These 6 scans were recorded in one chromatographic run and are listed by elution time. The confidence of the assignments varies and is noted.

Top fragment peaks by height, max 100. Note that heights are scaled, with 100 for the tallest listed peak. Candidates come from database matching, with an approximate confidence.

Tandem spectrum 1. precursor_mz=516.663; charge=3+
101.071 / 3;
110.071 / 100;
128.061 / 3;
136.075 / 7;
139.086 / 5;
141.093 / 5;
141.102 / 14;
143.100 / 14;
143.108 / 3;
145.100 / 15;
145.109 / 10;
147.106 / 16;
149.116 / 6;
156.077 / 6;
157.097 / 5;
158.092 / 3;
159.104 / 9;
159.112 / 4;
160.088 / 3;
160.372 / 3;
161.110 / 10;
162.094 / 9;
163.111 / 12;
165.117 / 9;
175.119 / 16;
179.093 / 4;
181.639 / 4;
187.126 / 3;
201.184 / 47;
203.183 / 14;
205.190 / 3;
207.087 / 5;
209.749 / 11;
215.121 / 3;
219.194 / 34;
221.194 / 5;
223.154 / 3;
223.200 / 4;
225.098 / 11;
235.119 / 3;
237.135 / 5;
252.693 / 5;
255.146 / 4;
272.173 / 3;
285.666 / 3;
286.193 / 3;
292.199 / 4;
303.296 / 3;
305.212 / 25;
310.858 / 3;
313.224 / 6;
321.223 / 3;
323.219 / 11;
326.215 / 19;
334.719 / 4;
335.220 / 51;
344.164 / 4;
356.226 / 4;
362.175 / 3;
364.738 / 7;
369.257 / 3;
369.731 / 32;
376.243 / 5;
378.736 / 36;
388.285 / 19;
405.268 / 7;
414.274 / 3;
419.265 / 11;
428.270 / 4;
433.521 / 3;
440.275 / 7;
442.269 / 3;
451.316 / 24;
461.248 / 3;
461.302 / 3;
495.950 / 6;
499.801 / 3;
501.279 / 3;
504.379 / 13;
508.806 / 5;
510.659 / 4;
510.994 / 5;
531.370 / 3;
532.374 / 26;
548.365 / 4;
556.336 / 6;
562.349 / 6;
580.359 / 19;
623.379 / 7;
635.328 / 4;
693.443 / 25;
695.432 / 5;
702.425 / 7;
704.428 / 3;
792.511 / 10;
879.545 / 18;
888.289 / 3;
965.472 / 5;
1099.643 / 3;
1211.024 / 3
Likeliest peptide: K[iTRAQ8plex]VHSVIEK[iTRAQ8plex] 0.45 or [iTRAQ8plex]-KVHSVIEK[iTRAQ8plex] 0.40 or anything else 0.15
The peaks do not settle the modification site.
Neutral mass: 1546.967 Da
Peaks accounted for (top candidate): 110.07 = imm. H, 335.22 = b3++, 378.74 = b4++, 369.73 = b4-H2O++, 532.37 = b2, 693.44 = y3, 305.21 = whole tag, 451.32 = y1, 580.36 = y2, 326.22 = b3-H2O++, 879.55 = y5, 504.38 = a2, 225.10 = int. HS, 419.27 = b5-H2O++, 792.51 = y4, 440.28 = y5++, 562.35 = y2-H2O, 207.09 = int. HS-H2O, 508.81 = y6++, 237.14 = int. VH, 510.99 = precursor-H2O+++ 13C, 428.27 = b5++, 510.66 = precursor-H2O+++, 499.80 = y6-H2O++

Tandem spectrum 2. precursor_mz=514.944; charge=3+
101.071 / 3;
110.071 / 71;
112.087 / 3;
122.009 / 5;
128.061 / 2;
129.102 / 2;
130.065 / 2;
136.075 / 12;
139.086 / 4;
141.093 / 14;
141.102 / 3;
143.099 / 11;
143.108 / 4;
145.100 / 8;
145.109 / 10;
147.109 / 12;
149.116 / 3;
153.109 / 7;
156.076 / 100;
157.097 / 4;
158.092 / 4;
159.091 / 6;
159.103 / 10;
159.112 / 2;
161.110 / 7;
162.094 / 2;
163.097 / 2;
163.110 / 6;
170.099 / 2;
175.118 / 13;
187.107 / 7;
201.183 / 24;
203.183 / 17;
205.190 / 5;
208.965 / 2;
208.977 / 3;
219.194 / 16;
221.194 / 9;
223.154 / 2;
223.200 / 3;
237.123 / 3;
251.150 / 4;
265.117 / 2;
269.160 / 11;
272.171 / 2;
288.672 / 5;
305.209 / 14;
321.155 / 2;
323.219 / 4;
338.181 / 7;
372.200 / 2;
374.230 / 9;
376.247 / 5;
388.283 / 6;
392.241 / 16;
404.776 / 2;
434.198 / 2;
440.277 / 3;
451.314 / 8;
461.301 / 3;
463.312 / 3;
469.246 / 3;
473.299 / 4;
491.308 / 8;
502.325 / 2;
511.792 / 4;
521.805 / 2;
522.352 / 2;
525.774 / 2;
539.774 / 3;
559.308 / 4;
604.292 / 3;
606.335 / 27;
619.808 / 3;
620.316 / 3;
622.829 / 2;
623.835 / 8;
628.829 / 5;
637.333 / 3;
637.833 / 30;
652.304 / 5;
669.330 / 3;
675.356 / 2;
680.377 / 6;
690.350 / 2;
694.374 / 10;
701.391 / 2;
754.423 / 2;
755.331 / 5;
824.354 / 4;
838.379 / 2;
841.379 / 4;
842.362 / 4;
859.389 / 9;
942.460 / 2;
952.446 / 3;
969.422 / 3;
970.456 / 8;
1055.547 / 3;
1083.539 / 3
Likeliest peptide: [iTRAQ8plex]-SVDC[Methylthio]SK[iTRAQ8plex]IH 0.99
Modified residues: an iTRAQ 8-plex tag on the N-terminus, methylthio (MMTS) blocking on C4 and an iTRAQ 8-plex tag on K6 | Chemical formula: C51[13C]14H111N17[15N]2O19S2 | Theoretical neutral mass: 1541.8155 Da | Neutral mass: 1541.810 Da | Cleavage: one end was not made by the enzyme
Peaks accounted for: 156.08 = y1, 110.07 = imm. H, 637.83 = b6++, 606.34 = b3, 392.24 = b1, 305.21 = whole tag, 269.16 = y2, 694.37 = b7++, 491.31 = b2, 628.83 = b6-H2O++, 755.33 = b4, 473.30 = b2-H2O, 251.15 = y2-H2O, 842.36 = b5, 824.35 = b5-H2O, 669.33 = int. C[Methylthio]SK[iTRAQ8plex], 463.31 = a2, 469.25 = y5++

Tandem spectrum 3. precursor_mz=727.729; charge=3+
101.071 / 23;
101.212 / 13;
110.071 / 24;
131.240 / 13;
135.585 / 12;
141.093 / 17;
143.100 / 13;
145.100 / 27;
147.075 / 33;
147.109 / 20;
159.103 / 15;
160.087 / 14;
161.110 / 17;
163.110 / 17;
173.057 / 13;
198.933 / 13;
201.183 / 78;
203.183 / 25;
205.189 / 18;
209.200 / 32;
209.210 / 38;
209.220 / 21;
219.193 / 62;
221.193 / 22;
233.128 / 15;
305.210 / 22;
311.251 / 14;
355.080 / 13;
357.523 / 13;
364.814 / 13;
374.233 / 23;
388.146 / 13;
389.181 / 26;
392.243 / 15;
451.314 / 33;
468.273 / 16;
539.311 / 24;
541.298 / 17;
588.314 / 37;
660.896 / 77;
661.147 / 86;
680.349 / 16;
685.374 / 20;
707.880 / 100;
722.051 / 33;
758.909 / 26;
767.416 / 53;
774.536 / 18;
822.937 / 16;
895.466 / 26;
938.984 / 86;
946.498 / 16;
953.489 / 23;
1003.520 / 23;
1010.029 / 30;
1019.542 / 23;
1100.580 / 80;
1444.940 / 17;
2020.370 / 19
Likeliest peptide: [iTRAQ8plex]-SFIDASRPGAARPYQLQ 0.85 or anything else 0.15
Modified residues: an iTRAQ 8-plex tag on the N-terminus | Chemical formula: C90[13C]7H153N28[15N]O28 | Theoretical neutral mass: 2180.1645 Da | Neutral mass: 2180.165 Da | Cleavage: one end was not made by the enzyme
Peaks accounted for: 707.88 = y13++, 1100.58 = y10, 767.42 = b4, 722.05 = precursor-NH3+++, 147.08 = y1, 758.91 = b12-NH3++, 389.18 = int. PYQ, 895.47 = y16++, 539.31 = b2, 1003.52 = y9, 101.07 = imm. Q, 305.21 = whole tag, 541.30 = b7++, 946.50 = y8, 392.24 = b1

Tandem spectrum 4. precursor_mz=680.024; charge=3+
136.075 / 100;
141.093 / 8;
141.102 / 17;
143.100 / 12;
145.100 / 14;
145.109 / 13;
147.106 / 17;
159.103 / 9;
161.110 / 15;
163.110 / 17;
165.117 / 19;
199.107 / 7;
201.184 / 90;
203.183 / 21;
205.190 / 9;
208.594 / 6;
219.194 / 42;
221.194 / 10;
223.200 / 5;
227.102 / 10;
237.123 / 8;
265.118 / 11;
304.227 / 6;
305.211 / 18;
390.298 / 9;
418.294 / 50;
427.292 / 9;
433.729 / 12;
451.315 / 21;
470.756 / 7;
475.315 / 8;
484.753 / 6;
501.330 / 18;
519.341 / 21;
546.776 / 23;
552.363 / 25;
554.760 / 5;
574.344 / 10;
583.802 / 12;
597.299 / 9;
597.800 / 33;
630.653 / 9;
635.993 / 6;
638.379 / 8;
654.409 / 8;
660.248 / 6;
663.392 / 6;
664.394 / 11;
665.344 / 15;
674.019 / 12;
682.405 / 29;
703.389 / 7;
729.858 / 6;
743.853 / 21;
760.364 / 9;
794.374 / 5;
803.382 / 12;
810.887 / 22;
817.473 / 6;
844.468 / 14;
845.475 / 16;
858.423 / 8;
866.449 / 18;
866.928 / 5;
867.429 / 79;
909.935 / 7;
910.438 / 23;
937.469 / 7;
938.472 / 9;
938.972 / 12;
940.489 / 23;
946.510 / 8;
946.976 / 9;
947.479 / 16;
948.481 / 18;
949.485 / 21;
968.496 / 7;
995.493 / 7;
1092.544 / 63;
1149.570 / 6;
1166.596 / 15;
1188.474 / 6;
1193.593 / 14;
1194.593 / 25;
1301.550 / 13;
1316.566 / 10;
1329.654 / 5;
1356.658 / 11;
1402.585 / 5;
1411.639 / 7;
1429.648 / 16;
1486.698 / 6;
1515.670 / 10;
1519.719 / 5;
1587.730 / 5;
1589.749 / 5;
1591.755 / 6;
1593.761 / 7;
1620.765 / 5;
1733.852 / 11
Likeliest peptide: [iTRAQ8plex]-LTYYTPEYETK[iTRAQ8plex] with a sodium ion in place of a proton (+21.982 Da); the site is not settled 0.90
Neutral mass: 2037.050 Da
Peaks accounted for: 136.08 = imm. Y, 1092.54 = y6, 418.29 = b1, 682.41 = b3, 552.36 = y2, 546.78 = y6++, 810.89 = y10++, 519.34 = b2, 451.32 = y1, 501.33 = b2-H2O, 305.21 = whole tag, 866.45 = y4, 845.48 = b4, 1193.59 = y7, 433.73 = y4++, 674.02 = precursor-H2O+++, 664.39 = b3-H2O, 1356.66 = y8, 597.30 = y7++, 760.36 = y9++, 390.30 = a1, 654.41 = a3, 946.51 = b5, 703.39 = y3, 995.49 = y5, 817.47 = a4, 1486.70 = b9, 1620.77 = y10, 1519.72 = y9, 1587.73 = b10

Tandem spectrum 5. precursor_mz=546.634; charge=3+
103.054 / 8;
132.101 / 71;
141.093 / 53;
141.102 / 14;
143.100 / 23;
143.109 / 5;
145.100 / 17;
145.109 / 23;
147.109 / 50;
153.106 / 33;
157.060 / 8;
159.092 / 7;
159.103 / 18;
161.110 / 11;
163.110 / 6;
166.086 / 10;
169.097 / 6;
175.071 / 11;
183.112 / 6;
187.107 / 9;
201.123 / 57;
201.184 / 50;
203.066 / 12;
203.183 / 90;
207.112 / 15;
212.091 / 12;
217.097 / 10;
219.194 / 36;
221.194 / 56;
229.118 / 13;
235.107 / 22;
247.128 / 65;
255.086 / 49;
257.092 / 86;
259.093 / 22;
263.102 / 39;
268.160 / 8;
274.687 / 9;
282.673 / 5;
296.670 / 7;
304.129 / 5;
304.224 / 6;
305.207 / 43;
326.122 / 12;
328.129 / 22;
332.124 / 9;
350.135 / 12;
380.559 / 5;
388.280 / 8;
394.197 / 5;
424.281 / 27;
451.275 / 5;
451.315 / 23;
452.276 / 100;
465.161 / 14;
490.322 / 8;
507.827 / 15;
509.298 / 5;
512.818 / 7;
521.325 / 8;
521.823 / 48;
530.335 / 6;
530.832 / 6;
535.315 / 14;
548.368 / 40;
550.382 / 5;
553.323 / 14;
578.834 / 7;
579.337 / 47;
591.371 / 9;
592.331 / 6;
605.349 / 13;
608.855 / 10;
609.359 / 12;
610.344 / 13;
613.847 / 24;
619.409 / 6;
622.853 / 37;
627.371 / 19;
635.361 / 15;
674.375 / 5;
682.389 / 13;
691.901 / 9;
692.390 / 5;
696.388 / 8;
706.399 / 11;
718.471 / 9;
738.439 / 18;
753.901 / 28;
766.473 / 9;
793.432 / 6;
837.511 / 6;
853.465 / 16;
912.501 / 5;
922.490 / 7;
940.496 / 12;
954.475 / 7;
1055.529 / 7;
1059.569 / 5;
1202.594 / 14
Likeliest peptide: [iTRAQ8plex]-FTGK[iTRAQ8plex]N[Deamidated]SFDI 0.90
Modified residues: an iTRAQ 8-plex tag on the N-terminus, an iTRAQ 8-plex tag on K4 and deamidation on N5 | Chemical formula: C61[13C]14H116N16[15N]2O22 | Theoretical neutral mass: 1636.8922 Da | Neutral mass: 1636.880 Da
Peaks accounted for: 452.28 = b1, 132.10 = y1, 247.13 = y2, 521.82 = b4++, 579.34 = b5++, 622.85 = b6++, 753.90 = b8++, 424.28 = a1, 613.85 = b6-H2O++, 635.36 = int. K[iTRAQ8plex]N[Deamidated]S, 553.32 = b2, 535.32 = b2-H2O, 229.12 = y2-H2O, 605.35 = int. GK[iTRAQ8plex]N[Deamidated], 610.34 = b3, 706.40 = int. TGK[iTRAQ8plex]N[Deamidated], 591.37 = int. TGK[iTRAQ8plex], 696.39 = b7++, 512.82 = b4-H2O++, 592.33 = b3-H2O, 394.20 = y3

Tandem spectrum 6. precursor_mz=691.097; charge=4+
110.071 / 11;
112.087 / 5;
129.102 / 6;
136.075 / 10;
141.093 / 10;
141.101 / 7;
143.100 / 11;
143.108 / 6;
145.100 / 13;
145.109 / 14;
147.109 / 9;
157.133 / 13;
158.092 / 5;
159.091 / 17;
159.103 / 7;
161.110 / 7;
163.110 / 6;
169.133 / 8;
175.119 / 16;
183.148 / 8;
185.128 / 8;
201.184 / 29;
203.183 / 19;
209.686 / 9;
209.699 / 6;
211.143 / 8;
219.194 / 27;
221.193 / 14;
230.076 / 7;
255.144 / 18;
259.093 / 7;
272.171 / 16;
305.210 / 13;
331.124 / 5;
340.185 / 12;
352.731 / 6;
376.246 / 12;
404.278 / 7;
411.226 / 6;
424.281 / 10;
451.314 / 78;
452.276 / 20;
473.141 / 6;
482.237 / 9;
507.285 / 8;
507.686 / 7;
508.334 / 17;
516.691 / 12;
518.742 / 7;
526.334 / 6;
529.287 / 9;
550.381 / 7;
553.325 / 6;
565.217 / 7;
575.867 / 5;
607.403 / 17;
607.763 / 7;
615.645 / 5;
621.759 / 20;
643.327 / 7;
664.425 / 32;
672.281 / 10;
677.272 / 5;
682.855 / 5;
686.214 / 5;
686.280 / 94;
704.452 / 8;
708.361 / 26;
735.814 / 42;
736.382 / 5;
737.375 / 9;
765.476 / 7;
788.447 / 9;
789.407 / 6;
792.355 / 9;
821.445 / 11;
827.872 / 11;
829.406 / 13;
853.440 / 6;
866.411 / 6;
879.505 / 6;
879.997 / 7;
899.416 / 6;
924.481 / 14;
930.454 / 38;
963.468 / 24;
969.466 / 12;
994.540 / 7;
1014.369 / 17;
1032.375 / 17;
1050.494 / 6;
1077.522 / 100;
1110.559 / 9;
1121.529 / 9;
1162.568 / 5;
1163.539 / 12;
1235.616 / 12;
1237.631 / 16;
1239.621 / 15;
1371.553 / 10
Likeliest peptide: C[Methylthio]WHGRGDSSPLEVIAINDTGGVK[iTRAQ8plex] 0.99
Modified residues: methylthio (MMTS) blocking on C1 and an iTRAQ 8-plex tag on K23 | Chemical formula: C111[13C]7H189N34[15N]O37S2 | Theoretical neutral mass: 2760.3630 Da | Neutral mass: 2760.359 Da
Peaks accounted for: 686.28 = b12++, 451.31 = y1, 735.81 = b13++, 664.43 = y4, 621.76 = b11++, 159.09 = imm. W, 607.40 = y3, 1014.37 = b9-H2O, 1032.38 = b9, 305.21 = whole tag, 516.69 = b9++, 340.19 = int. PLE, 110.07 = imm. H, 827.87 = b15++, 1371.55 = b12, 792.36 = b14++, 765.48 = y5, 994.54 = y7, 550.38 = y2, 507.69 = b9-H2O++, 565.22 = b10++, 473.14 = b3, 677.27 = b12-H2O++, 331.12 = int. NDT, 112.09 = imm. R-NH3

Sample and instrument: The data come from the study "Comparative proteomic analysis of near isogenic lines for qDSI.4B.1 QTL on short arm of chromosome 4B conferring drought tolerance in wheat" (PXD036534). Material from Triticum aestivum was analysed. Near-isogenic wheat lines differing at the drought tolerance QTL qDSI.4B.1 on chromosome 4BS (tolerant versus susceptible isolines) were grown under well-watered or drought stress conditions, and flag leaves were sampled 7 days after anthesis. Leaf proteomes were compared by iTRAQ 8-plex labelling to find proteins behind the tolerance, with three biological replicates. The sample: strain: near-isogenic line pair qDSI.4B.1-8; material: flag leaf; time: 7 days after anthesis; fraction: 8. The digestion used trypsin. The mass spectrometer was Q Exactive HF.